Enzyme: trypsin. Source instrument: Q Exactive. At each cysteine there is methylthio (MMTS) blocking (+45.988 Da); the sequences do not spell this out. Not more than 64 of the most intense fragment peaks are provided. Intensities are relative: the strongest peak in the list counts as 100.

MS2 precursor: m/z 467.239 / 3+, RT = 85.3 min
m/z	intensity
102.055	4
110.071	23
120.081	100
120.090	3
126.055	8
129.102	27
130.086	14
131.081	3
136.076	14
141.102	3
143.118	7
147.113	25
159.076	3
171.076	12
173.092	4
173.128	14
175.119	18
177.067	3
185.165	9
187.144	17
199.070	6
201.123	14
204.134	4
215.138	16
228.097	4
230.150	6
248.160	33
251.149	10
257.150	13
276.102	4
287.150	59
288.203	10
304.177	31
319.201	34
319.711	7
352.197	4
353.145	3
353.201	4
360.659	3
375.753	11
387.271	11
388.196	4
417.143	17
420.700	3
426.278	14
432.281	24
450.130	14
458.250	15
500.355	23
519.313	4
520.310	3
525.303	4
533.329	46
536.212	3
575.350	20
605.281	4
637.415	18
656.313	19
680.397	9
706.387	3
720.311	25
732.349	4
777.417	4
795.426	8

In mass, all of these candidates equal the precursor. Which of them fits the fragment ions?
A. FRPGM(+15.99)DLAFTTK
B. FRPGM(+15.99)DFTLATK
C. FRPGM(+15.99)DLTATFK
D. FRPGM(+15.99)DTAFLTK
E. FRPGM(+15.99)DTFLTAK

Option B. Counting the matched b and y ions gives 9 for A, 12 for B, 8 for C, 9 for D and 10 for E.

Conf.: 0.99
Fragment assignments:
147.113  y1
248.160  y2
319.201  y3
432.281  y4
533.329  y5
680.397  y6
795.426  y7
304.177  b2
458.250  b4
605.281  b5
720.311  b6
360.659  b6^2
129.102  y1-H2O
130.086  y1-NH3
230.150  y2-H2O
777.417  y7-H2O
287.150  b2-NH3
656.313  b6-CH4SO
173.092  int(AT)
187.144  int(TL-CO)
215.138  int(TL)
417.143  int(PGM(+15.99)D)
120.081  immonium F